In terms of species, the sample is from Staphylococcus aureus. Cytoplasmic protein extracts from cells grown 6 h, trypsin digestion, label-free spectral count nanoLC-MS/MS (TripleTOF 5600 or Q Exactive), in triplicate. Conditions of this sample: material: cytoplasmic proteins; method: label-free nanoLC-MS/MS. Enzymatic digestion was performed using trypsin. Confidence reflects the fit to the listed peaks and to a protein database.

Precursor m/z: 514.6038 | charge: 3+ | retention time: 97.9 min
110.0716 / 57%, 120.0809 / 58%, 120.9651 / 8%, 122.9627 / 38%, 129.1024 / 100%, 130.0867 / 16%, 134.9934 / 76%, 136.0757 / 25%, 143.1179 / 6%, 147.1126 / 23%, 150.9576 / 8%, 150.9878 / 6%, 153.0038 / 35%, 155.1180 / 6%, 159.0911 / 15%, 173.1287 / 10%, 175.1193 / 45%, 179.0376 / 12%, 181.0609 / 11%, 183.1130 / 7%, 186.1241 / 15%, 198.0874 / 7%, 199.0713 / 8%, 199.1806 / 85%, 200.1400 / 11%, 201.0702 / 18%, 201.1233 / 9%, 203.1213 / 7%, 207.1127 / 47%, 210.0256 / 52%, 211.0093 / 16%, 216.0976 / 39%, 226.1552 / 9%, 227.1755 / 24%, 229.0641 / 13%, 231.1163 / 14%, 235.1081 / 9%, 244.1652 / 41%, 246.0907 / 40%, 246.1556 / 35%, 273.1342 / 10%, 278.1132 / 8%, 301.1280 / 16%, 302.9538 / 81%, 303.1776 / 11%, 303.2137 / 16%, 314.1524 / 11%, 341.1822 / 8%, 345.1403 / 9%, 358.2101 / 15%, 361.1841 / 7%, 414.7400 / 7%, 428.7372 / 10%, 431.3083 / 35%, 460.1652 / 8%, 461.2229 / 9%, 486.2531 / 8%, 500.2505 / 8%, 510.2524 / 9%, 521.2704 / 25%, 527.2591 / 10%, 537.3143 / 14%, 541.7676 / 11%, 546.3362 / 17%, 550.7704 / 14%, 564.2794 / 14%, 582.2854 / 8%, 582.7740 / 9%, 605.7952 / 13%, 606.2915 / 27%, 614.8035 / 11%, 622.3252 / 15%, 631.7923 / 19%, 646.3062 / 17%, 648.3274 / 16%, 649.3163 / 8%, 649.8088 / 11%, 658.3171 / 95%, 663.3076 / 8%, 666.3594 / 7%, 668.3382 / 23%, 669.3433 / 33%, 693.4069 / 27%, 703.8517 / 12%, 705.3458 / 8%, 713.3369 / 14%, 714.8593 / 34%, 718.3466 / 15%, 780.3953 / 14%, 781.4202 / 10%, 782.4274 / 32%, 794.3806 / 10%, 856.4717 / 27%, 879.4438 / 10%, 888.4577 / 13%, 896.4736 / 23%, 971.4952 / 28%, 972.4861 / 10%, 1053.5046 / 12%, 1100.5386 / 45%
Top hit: ILSQEDYFDKKR
Match probability: 99%
PTMs: none
Theoretical neutral mass: 1540.7886 Da
Precursor error: +0.7 ppm
Share of listed intensity explained: 33%
Bond coverage: 11 of 11
Stretches of unproven order: none
Identified fragments: 658.3171 -> y10^2+; 199.1806 -> a2; 120.0809 -> imm F; 1100.5386 -> y8; 175.1193 -> y1; 431.3083 -> y3; 714.8593 -> y11^2+; 971.4952 -> y7; 856.4717 -> y6; 606.2915 -> y9-17^2+; 693.4069 -> y5; 136.0757 -> imm Y; 227.1755 -> b2; 546.3362 -> y4; 303.2137 -> y2; 550.7704 -> y8^2+; 605.7952 -> y9-18^2+; 614.8035 -> y9^2+; 649.8088 -> y10-17^2+; 541.7676 -> y8-18^2+; 428.7372 -> y6^2+; 345.1403 -> int. SQE; 486.2531 -> y7^2+; 460.1652 -> int. SQED; 649.3163 -> y10-18^2+
Probable co-eluting peptide: HYGGLQGLNKDDAR (3+, m/z 515.26): 246.1556 -> y2; 301.1280 -> b2; 361.1841 -> y3; 713.3369 -> b7; 718.3466 -> y6; 888.4577 -> y8